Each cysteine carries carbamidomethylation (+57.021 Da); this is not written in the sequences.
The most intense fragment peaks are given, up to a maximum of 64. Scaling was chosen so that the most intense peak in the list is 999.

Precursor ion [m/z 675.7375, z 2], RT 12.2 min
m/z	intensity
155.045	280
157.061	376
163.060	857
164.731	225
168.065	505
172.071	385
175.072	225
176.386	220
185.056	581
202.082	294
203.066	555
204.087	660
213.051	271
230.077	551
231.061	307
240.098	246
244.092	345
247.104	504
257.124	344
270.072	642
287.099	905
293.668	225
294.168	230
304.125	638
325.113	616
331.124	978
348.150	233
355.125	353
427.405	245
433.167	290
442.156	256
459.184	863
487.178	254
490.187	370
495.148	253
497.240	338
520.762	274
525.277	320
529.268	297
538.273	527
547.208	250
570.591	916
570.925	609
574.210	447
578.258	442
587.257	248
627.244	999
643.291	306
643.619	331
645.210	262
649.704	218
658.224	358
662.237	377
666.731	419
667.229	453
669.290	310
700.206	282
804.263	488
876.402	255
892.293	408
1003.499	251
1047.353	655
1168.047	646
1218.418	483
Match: SDQQDDDGGEGNN
Probability: 99%
PTMs: none; Molecular formula: C48H71N17O29; Monoisotopic mass: 1349.4604 Da; Explained intensity: 46%; Cleavage: one end was not made by the enzyme; Residues whose order the peaks leave open: S1-D2
Annotated peaks: 172.071 [int(GN)]; 175.072 [a2]; 185.056 [b2-H2O]; 203.066 [b2]; 230.077 [y2-NH3]; 231.061 [int(DD)]; 244.092 [int(DQ)]; 247.104 [y2]; 257.124 [int(QQ)]; 287.099 [y3-NH3]; 304.125 [y3]; 331.124 [b3]; 433.167 [y4]; 442.156 [b4-NH3]; 459.184 [b4]; 487.178 [int(DQQD)]; 490.187 [y5]; 547.208 [y6]; 574.210 [b5]; 645.210 [y7-NH3]; 662.237 [y7]; 666.731 [parent-H2O++]; 667.229 [parent-NH3++]; 804.263 [b7]; 892.293 [y9]; 1047.353 [b10]; 1218.418 [b12]

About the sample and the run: Protein cleavage by trypsin. Fragmentation was carried out by HCD.